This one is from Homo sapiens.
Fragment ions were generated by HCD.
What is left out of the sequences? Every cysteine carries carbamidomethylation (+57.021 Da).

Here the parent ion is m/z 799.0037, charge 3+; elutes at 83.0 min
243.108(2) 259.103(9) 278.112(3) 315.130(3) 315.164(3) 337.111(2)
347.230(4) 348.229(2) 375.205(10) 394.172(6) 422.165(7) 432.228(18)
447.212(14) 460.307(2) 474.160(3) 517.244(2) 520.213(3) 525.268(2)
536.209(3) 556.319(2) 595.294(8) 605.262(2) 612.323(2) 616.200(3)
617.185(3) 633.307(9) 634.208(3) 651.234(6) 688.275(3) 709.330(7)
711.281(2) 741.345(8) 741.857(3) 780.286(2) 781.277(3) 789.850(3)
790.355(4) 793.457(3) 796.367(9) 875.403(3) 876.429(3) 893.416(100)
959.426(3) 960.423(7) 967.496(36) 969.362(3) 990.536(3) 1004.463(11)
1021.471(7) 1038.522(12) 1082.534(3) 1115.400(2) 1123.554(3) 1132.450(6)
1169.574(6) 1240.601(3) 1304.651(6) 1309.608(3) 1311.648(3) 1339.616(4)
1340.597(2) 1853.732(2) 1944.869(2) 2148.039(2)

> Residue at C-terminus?
Lysine (K).

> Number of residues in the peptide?
Peptide length = 21 residues.

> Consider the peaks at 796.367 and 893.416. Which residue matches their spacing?
The match is proline (P): gap 97.049, residue mass 97.053.

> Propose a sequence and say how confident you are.
#1 SGNYNDFGNYNQQPSNYGPMK - 0.99

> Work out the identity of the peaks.
243.108,internal-NQ
259.103,b(3)
278.112,internal-NY
375.205,y(3)
394.172,a(4)
422.165,b(4)
432.228,y(4)
447.212,y(8)^2
520.213,internal-NYNQ
536.209,b(5)
595.294,y(5)
634.208,b(6)-NH3
651.234,b(6)
709.330,y(6)
780.286,b(7)-H2O
781.277,b(7)-NH3
790.355,y(14)-H2O^2
796.367,y(7)
875.403,y(8)-H2O
893.416,y(8)
969.362,b(9)
1004.463,y(9)-NH3
1021.471,y(9)
1115.400,b(10)-NH3
Another precursor seems to contribute: IGSVAMAPQADNPLGR, 2+, precursor 798.91. Ions: y(5) 556.319, y(9) 967.496, y(11) 1169.574, y(12) 1240.601